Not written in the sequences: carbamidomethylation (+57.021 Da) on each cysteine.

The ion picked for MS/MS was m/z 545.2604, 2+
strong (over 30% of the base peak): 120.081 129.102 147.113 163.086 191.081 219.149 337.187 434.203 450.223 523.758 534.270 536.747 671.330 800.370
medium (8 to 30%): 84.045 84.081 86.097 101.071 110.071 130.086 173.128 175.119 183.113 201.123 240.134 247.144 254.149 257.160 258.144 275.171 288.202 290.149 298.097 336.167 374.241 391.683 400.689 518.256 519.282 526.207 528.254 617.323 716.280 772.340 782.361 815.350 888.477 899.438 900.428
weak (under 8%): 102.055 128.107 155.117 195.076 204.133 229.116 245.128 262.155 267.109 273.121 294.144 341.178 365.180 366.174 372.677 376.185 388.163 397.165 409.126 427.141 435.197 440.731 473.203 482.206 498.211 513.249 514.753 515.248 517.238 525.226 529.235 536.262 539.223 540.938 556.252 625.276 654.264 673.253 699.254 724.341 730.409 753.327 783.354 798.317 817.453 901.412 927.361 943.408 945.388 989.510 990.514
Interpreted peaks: E-H2O immonium at 84.045 | K-NH3 immonium at 84.081 | Q immonium at 101.071 | E immonium at 102.055 | H immonium at 110.071 | F immonium at 120.081 | y1-H2O at 129.102 | y1-NH3 at 130.086 | y1 at 147.113 | a1 at 163.086 | b1 at 191.081 | int(VE-CO) at 201.123 | int(VE) at 229.116 | y2-H2O at 257.160 | y2-NH3 at 258.144 | a2 at 262.155 | int(EH) at 267.109 | y2 at 275.171 | b2 at 290.149 | int(HC) at 298.097 | y5++ at 336.167 | int(VEH) at 366.174 | y3 at 374.241 | int(CVQ) at 388.163 | y6-H2O++ at 391.683 | int(HCV) at 397.165 | y6++ at 400.689 | int(EHC-H2O) at 409.126 | int(EHC) at 427.141 | y7++ at 450.223 | y4-NH3 at 517.238 | int(HCVQ) at 525.226 | int(VEHC) at 526.207 | a4 at 528.254 | y4 at 534.270 | parent-NH3++ at 536.747 | b4 at 556.252 | y5 at 671.330 | b5 at 716.280 | y6-H2O at 782.361 | y6 at 800.370 | b6 at 815.350 | y7 at 899.438 | b7 at 943.408
Best candidate: [+43.0058]-FVEHCVQK
Posterior probability: 85%
Calculated mass: 1088.5073 Da | Mass error: -1.0 ppm | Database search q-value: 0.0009 | Protein match: Phycobilisome rod-core linker polypeptide CpcG (cpcG, P73093) | Protein's organism: Synechocystis sp. | Measured neutral mass: 1088.506 Da

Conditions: Sample: Synechocystis sp. PCC 6803 substr. GT-S. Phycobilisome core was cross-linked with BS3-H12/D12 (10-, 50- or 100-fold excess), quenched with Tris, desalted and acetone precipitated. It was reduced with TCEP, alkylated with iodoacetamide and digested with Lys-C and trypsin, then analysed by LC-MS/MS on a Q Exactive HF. Proteolytic enzyme: trypsin. Measurements were performed with Q Exactive HF as the instrument.